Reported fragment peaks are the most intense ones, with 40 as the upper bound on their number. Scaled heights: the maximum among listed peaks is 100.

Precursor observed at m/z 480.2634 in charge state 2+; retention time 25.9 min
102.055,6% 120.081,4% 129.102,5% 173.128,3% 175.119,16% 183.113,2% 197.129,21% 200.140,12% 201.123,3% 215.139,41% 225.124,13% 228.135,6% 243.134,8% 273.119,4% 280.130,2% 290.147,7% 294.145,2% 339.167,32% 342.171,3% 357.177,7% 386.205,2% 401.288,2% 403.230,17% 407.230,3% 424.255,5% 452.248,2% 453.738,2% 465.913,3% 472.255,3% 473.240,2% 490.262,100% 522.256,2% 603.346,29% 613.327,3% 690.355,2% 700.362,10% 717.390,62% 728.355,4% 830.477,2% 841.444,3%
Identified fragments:
y4 490.262
y6 717.390
a2 215.139
b3-H2O 339.167
y5 603.346
y3 403.230
y1 175.119
b2-H2O 225.124
int(LN-CO) 200.140
y6-NH3 700.362
b2 243.134
b3 357.177
y2 290.147
int(LN) 228.135
a1 102.055
y2-NH3 273.119
y7-NH3^2 407.230
int(IS) 201.123
int(IS-CO) 173.128
y4-H2O 472.255
y7 830.477
y4-NH3 473.240
int(IS-H2O) 183.113
y3-NH3 386.205
b4-H2O 452.248
Shortlist:
1) ELNISLDR (confidence 99%)
PTMs: none
Chemical formula: C40H70N12O15
Calculated monoisotopic mass: 958.5084 Da
Mass error: +4.0 ppm
Backbone bonds with an ion: 7 of 7
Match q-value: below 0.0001
Order not fixed by the main ion series: none

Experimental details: Species in the dataset: Cellulophaga lytica and Pseudosulfitobacter pseudonitzschiae. Sample details: material: cells from agar colonies; medium: RMAR agar (1.2% agar). Proteolysis: trypsin. Mass spectrometer: Orbitrap Exploris 480. Fragmentation method: HCD.